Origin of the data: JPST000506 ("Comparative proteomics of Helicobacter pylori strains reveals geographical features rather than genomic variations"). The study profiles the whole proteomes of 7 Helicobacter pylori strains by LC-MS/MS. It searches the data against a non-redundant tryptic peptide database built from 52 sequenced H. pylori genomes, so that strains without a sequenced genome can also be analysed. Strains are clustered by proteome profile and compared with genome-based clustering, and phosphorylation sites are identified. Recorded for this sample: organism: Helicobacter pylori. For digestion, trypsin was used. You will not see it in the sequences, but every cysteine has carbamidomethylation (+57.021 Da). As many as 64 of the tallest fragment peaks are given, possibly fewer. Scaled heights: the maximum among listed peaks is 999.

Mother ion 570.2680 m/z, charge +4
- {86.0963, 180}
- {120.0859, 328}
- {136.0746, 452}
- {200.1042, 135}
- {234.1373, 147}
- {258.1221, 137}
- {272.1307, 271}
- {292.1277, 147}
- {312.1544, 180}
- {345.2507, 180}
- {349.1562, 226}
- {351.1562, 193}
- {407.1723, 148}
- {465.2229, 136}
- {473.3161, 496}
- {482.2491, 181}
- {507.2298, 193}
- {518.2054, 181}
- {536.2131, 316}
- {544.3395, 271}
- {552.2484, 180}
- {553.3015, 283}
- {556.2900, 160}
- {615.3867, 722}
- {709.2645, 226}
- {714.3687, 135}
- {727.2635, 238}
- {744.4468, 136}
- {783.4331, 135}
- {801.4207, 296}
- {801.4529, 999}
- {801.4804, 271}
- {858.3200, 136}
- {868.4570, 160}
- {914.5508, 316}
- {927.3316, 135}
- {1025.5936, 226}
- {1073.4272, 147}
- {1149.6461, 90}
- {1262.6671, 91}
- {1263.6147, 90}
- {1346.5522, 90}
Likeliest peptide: EDDGFYMSAGYQIGEAAQVVK
How sure: strong
PTMs: none
Mass error: +7.4 ppm
Backbone bonds with an ion: 9 of 20
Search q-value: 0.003
Measured neutral mass: 2277.043 Da
Peptide ends: one end was not made by the enzyme
What each peak is: y(8)+ at 801.4529, y(6)+ at 615.3867, y(4)+ at 473.3161, immonium Y at 136.0746, y(9)+ at 914.5508, y(5)+ at 544.3395, b(6)+ at 727.2635, b(6)-H2O+ at 709.2645, immonium L/I at 86.0963, y(3)+ at 345.2507, b(7)+ at 858.3200, y(8)-H2O+ at 783.4331, b(8)-H2O+ at 927.3316, y(12)+ at 1262.6671